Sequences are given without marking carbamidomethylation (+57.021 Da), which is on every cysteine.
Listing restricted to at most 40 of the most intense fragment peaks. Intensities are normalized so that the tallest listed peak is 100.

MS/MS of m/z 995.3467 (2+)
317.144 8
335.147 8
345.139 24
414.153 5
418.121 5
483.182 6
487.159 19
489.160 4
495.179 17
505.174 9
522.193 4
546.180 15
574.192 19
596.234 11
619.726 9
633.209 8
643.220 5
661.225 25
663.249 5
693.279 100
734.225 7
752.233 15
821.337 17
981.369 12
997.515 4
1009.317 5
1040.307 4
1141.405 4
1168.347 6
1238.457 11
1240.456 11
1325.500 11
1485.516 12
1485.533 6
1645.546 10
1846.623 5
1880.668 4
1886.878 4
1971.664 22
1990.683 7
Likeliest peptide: [+42.0106]-TNSCCSPCCQPTCCR
Estimated probability: 99%
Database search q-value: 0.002 | Precursor neutral mass: 1988.679 Da | Residues whose order the peaks leave open: N2-S3, C14-R15
Fragment annotation:
a3 317.144
y2 335.147
b3 345.139
int(PCC) 418.121
b4-H2O 487.159
y3 495.179
b4 505.174
int(PCCQ) 546.180
y4 596.234
y9++ 619.726
y10++ 663.249
y5 693.279
b6-H2O 734.225
b6 752.233
y6 821.337
y7 981.369
b8 1009.317
y8 1141.405
y9 1238.457
y10 1325.500
y11 1485.516
y12 1645.546
y14 1846.623

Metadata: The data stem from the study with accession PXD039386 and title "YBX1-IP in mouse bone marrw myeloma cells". The specimen is from Mus musculus. Protease for the digest: trypsin. Run on Q Exactive HF, fragmented with CID.